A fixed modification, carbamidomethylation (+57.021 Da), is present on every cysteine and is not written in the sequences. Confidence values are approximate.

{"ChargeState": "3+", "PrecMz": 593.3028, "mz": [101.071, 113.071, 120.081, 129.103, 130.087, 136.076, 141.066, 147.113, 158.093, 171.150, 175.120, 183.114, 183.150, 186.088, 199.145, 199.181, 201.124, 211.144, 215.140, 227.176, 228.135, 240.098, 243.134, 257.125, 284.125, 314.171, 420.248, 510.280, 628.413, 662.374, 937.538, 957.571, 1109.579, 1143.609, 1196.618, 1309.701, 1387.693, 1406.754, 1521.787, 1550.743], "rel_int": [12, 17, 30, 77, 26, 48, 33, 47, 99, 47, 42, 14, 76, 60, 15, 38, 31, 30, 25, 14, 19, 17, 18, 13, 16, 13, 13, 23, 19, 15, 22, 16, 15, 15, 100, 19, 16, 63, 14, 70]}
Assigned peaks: 120.08 F immonium, 129.10 y1-H2O, 130.09 y1-NH3, 147.11 y1, 158.09 a2, 183.11 int. IS-H2O, 183.15 int. PI-CO, 186.09 b2, 201.12 int. IS, 211.14 int. PI, 215.14 int. EI-CO, 240.10 b3-NH3, 243.13 int. EI, 257.13 b3, 284.13 int. ADP, 420.25 y4, 662.37 y6, 937.54 y8, 1109.58 y10, 1196.62 y11, 1309.70 y12, 1406.75 y13, 1521.79 y14
Assignment: NAADPISGDFKEISSVK
ID confidence: 0.99
Chemical formula: C77H124N20O28; Precursor mass error: -1.6 ppm; Explained intensity: 65%; Organism: Homo sapiens; Neutral mass: 1776.887 Da; Stretches of unproven order: N1-A2, G8-D9, F10-K11, E12-I13, S14-V16

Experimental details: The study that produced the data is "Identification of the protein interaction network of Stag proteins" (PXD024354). The sample is from Homo sapiens. Proteins were subjected to digestion with trypsin. Instrument for these spectra: Q Exactive. Fragment m/z values are singly charged equivalents where a charge could be assigned, and as recorded otherwise.